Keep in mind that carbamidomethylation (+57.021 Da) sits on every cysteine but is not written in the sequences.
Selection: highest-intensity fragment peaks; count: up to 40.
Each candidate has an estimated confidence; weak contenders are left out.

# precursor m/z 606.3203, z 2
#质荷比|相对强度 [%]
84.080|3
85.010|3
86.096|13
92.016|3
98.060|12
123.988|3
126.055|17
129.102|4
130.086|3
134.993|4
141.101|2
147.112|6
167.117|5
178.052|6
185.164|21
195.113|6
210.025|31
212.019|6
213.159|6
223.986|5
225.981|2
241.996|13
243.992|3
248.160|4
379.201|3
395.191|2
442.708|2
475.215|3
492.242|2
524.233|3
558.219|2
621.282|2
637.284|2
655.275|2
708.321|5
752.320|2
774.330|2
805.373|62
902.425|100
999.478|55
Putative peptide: VLPPPAEEMTK [almost certain]
Mods: none
Molecular formula: C54H90N12O17S
Theoretical neutral mass: 1210.6268 Da
Mass error: -0.6 ppm
Matched intensity: 73%
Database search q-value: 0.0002
Neutral mass: 1210.626 Da
Fragment annotation: 84.080 (immonium K-NH3); 86.096 (immonium L/I); 129.102 (y(1)-H2O+); 130.086 (y(1)-NH3+); 147.112 (y(1)+); 167.117 (int(PP-CO)); 185.164 (a(2)+); 195.113 (int(PP)); 213.159 (b(2)+); 248.160 (y(2)+); 379.201 (y(3)+); 395.191 (int(PPAE)); 442.708 (y(8)-H2O++); 492.242 (int(PPPAE)); 524.233 (int(PPAEE)); 558.219 (int(PAEEM)); 621.282 (int(PPPAEE)); 637.284 (y(5)+); 655.275 (int(PPAEEM)); 708.321 (y(6)+); 805.373 (y(7)+); 902.425 (y(8)+); 999.478 (y(9)+)

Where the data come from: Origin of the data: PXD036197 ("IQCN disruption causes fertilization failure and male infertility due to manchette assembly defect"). The sample material stems from Mus musculus. Experimental condition: strain: C57BL/6J; material: testis; time: 8 weeks of age; extract: calmodulin immunoprecipitation eluate. The digesting enzyme was trypsin. Measured on Q Exactive HF. Peaks come from MaxQuant's processed lists, in which most multiply charged fragments are given as 1+.